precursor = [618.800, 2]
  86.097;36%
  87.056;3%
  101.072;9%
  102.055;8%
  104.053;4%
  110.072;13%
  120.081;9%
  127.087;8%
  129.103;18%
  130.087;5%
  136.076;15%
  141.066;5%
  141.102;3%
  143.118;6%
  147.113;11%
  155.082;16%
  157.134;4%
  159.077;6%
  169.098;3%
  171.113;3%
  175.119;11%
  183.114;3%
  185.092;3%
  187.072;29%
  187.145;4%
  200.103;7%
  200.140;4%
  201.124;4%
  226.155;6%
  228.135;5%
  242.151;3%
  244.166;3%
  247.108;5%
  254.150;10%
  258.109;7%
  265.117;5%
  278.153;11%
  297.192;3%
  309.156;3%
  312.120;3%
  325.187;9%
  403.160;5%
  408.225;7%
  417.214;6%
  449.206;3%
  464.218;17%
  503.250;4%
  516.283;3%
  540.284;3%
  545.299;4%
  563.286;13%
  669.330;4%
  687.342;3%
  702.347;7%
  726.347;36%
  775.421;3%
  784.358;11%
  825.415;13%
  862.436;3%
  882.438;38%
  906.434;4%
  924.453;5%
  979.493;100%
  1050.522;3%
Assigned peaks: imm(E) = 102.055 | imm(M) = 104.053 | internal PG-CO = 127.087 | y1-H2O = 129.103 | y1-NH3 = 130.087 | imm(Y) = 136.076 | internal AP-CO = 141.102 | y1 = 147.113 | internal PG = 155.082 | a2 = 159.077 | internal AP = 169.098 | b2 = 187.072 | internal PGV = 254.150 | b3 = 258.109 | y2 = 278.153 | internal APGV = 325.187 | internal PGVY = 417.214 | internal YVGE = 449.206 | y4 = 464.218 | internal PGVYV = 516.283 | y5 = 563.286 | y6 = 726.347 | y7 = 825.415 | y8 = 882.438 | y9 = 979.493 | y10 = 1050.522
Suggested sequence: ADAPGVYVGEMK 99%
Molecular formula: C54H85N13O18S
Matched intensity: 64%
Bonds covered: 9 of 11
Precursor neutral mass: 1235.585 Da
Order taken from the database: A1-D2, G9-E10

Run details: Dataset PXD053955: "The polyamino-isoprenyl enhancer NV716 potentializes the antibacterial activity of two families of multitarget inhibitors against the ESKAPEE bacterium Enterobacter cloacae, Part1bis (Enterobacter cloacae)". Derived from Enterobacter cloacae. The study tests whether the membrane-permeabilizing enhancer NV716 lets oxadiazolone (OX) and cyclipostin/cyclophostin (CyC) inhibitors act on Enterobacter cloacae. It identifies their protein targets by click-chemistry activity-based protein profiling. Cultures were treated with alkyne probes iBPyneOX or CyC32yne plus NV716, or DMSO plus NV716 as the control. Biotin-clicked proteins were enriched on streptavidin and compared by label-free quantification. Sample conditions: strain: ATCC 23355; material: cell lysate; extract: streptavidin enrichment of click-labelled proteins. Protein digestion was performed with trypsin. For these measurements the instrument was Q Exactive Plus. Fragment m/z values are singly charged equivalents where a charge could be assigned, and as recorded otherwise.